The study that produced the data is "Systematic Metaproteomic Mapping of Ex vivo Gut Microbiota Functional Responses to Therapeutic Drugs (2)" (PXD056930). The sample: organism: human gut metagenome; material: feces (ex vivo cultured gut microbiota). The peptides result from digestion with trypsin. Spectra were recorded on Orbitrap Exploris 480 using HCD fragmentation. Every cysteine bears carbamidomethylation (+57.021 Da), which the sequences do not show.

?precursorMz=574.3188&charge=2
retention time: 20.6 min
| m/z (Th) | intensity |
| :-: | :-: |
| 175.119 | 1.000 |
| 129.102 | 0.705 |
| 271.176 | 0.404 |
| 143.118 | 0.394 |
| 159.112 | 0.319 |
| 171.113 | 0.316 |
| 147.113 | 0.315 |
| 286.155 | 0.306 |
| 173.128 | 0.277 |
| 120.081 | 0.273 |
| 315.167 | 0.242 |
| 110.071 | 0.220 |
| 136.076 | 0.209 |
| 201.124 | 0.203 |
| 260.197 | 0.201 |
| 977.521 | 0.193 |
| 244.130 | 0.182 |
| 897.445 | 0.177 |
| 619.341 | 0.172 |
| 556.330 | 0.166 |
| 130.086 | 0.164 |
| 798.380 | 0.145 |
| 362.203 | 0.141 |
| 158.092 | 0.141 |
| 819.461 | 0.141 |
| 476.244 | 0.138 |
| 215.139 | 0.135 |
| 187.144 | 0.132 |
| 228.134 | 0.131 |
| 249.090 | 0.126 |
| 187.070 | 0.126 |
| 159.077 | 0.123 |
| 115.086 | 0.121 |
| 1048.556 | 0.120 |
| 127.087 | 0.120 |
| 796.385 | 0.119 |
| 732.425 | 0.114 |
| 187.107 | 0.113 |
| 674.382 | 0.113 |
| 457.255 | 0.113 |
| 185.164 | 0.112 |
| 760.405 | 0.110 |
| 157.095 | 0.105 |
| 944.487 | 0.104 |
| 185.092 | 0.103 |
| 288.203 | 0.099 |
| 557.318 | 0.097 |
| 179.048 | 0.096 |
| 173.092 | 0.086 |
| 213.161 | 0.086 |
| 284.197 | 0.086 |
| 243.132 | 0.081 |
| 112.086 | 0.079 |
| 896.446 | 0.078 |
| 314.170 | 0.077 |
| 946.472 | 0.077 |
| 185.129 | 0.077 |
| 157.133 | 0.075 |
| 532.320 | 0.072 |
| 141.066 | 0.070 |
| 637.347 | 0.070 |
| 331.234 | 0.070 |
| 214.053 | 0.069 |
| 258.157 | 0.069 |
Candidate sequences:
1. VAGTSLSGLSQK (99%)
Monoisotopic mass: 1146.6245 Da | Mass error: -1.2 ppm | Matched intensity: 27% | Bond coverage: 8 of 11 | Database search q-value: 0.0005 | Order not shown by the fragments: S7-L9, S10-Q11
Ions assigned:
129.10 → y1-H2O
130.09 → y1-NH3
143.12 → a2
147.11 → y1
171.11 → b2
228.13 → b3
362.20 → y3
619.34 → y6
732.43 → y7
819.46 → y8
977.52 → y10
1048.56 → y11